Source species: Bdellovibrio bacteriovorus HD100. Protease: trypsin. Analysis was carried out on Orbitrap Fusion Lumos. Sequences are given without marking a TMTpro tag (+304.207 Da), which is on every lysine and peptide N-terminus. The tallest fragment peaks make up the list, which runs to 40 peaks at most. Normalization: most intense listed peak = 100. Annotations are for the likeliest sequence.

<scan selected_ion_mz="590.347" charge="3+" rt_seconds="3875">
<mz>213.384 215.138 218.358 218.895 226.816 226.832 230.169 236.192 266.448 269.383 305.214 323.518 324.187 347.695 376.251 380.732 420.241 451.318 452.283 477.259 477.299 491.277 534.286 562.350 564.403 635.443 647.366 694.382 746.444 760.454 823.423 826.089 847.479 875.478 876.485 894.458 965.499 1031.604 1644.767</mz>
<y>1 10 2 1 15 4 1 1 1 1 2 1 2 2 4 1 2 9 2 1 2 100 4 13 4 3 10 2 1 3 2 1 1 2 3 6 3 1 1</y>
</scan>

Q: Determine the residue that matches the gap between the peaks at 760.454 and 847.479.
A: For a gap of 87.025, the match is serine (S), with residue mass 87.032.

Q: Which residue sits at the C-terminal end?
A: Lysine (K).

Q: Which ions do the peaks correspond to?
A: 305.21 is tag ion | 420.24 is b(1)+ | 451.32 is y(1)+ | 534.29 is b(2)+ | 564.40 is y(2)+ | 635.44 is y(3)+ | 647.37 is b(3)+ | 760.45 is b(4)+ | 847.48 is b(5)+

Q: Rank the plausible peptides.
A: DNIISTGEAIK (prob. 0.99)

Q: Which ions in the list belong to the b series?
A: b1, b2, b3, b4 and b5.

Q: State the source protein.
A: EF-hand domain-containing protein (Bd2414, Q6MKH7), residues 903 to 913.

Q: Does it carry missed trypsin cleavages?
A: No, none.

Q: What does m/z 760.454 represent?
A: m/z 760.454, ion b(4)+, the first 4 residues (DNII), charge 1+.